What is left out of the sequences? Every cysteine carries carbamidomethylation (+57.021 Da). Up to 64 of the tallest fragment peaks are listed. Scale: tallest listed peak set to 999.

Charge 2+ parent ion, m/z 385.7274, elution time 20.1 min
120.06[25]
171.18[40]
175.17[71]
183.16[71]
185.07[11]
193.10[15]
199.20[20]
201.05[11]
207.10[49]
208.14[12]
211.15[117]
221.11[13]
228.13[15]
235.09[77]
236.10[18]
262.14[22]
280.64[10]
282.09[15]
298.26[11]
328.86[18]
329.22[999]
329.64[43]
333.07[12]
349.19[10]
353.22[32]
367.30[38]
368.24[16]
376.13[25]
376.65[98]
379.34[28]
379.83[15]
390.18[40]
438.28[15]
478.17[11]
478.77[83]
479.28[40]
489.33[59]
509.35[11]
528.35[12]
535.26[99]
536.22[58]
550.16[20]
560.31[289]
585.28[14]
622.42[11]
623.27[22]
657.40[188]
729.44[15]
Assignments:
- 175.17: y1+ +R
- 262.14: y2+ +S
- 390.18: y3+ +Q
- 489.33: y4+ +V
- 560.31: y5+ +A
- 657.40: y6+ +P
- 329.22: y6++
- 211.15: b2+ +IP
- 183.16: a2+
- 353.22: a4+
- 376.65: precursor-H2O++
Suggested sequence: IPAVQSR 0.99
Modifications: none
Elemental formula: C33H59N11O10
Calculated monoisotopic mass: 769.4446 Da
Error: -5.7 ppm
Bond coverage: 6 of 6
Source protein: Heat shock protein 70 (AB1Y20_014530, A0AB34IAS9)
Protein positions: 349-355
Residues whose order the peaks leave open: none

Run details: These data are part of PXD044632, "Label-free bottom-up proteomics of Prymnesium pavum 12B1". Organism: Prymnesium parvum. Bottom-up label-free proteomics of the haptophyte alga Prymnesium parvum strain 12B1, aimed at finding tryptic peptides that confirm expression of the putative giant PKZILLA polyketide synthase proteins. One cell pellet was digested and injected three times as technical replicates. Sample conditions: strain: 12B1; material: lyophilized cell pellet; extract: tryptic peptides (urea/SDS lysate). Digest: trypsin. Note that the data were acquired on Orbitrap Fusion with CID fragmentation. Fragment masses are of low resolution, good to about 0.5 m/z.